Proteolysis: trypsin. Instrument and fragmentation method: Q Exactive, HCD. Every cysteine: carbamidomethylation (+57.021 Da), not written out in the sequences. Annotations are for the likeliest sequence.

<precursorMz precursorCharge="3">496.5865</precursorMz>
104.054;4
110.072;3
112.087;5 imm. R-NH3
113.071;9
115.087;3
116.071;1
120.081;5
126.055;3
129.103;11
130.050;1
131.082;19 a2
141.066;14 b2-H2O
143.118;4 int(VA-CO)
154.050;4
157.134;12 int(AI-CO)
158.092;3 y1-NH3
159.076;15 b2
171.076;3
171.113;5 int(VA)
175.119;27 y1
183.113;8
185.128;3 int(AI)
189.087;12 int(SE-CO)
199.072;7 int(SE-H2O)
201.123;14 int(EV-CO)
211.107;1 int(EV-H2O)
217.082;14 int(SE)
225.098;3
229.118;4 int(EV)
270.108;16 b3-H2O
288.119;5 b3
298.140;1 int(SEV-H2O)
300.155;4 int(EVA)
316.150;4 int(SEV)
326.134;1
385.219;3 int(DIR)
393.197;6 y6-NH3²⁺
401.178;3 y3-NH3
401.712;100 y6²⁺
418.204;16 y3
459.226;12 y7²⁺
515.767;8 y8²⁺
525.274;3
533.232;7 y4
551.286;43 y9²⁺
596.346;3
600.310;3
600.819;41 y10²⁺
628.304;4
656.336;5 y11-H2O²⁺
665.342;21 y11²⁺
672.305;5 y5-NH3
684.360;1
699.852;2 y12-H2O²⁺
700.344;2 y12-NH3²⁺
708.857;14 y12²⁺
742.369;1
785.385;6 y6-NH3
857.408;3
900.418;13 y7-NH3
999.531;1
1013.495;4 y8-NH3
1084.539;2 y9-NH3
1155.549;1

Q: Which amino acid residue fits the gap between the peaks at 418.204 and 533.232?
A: The separation is 115.028, consistent with aspartate (D) at residue mass 115.027.

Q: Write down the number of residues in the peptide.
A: Residue count: 13.

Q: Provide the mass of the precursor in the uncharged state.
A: With 1.00728 as the proton mass, (m/z − 1.00728) × 3 = 1486.738 Da.

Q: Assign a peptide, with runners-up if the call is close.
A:
#1 ASEVAIDIRDNER, 0.99

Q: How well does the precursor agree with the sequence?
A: A theoretical m/z of 496.5865 puts the error at +0.1 ppm.

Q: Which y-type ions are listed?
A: y1, y3, y4, y6, y7, y8, y9, y10, y11 and y12.

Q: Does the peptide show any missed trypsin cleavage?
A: 1, located after R9.